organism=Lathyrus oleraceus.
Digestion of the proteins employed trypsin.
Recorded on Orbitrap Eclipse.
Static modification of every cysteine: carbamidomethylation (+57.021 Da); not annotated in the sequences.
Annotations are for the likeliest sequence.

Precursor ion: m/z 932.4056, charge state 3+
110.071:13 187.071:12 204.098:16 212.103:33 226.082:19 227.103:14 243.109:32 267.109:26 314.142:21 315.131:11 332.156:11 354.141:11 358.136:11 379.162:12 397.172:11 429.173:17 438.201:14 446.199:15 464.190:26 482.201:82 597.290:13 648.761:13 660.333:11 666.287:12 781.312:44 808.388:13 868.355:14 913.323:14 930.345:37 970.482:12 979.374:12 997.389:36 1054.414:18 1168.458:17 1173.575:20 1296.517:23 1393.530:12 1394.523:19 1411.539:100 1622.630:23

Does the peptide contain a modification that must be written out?
No modifications to list.

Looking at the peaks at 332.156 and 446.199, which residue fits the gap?
The gap equals 114.043 and corresponds to asparagine (N), which has a residue mass of 114.043.

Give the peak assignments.
1411.54 b13, 482.20 b4, 781.31 b7, 997.39 b9, 212.10 internal PN, 243.11 internal NQ, 464.19 b4-H2O, 267.11 b2, 1622.63 b15, 1296.52 b12, 1173.58 y11, 1394.52 b13-NH3, 1054.41 b10, 1168.46 b11, 429.17 y4-NH3, 204.10 y2, 446.20 y4, 227.10 internal PE, 438.20 internal PNPE, 868.36 b8, 110.07 imm. H, 648.76 b12(2+), 1393.53 b13-H2O, 187.07 y2-NH3, 666.29 b6, 979.37 b9-H2O, 358.14 internal NQD, 354.14 b3, 660.33 y6, 315.13 y3-NH3, 332.16 y3

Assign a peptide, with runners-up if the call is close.
HESQPSDSEGNQDPNPESTVTLNQNA
Estimated confidence: 99%
Alternative assignments: -